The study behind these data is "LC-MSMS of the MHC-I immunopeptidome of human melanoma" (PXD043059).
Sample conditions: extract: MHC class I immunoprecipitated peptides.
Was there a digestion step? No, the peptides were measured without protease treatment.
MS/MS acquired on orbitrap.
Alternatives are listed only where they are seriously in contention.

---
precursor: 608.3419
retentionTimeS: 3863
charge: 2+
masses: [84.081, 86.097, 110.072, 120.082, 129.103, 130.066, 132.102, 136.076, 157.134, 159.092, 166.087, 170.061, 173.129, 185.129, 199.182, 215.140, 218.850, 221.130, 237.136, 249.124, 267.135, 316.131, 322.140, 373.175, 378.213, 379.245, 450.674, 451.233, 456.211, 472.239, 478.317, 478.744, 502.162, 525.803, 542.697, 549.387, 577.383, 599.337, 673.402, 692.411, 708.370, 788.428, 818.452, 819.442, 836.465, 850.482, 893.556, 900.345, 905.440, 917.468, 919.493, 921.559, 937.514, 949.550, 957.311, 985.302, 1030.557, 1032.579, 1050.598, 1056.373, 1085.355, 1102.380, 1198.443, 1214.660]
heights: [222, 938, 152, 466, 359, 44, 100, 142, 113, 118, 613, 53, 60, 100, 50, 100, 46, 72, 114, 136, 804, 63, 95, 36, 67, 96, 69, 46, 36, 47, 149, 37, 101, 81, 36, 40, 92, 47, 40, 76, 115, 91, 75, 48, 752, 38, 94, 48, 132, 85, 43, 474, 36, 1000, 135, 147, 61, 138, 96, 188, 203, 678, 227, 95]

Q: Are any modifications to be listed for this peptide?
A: No modification to report.

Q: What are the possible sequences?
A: KIHVVDSGLTF (99%)

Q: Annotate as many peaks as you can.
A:
84.08  imm(K-NH3)
86.10  imm(L/I)
110.07  imm(H)
120.08  imm(F)
166.09  y1
215.14  internal-LT
237.14  internal-HV
249.12  y2-H2O
267.14  y2
373.18  internal-DSGL
379.25  b3
451.23  internal-HVVD
478.32  b4
478.74  y9-H2O 2+
525.80  b10 2+
549.39  a5
577.38  b5
599.34  prec-H2O 2+
692.41  b6
818.45  b8-H2O
819.44  b8-NH3
836.47  b8
921.56  a9
949.55  b9
1032.58  b10-H2O
1050.60  b10

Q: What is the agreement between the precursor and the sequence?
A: The m/z should be 608.3402 in theory, so the error is +2.7 ppm.

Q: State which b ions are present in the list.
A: b3, b4, b5, b6, b8, b9 and b10.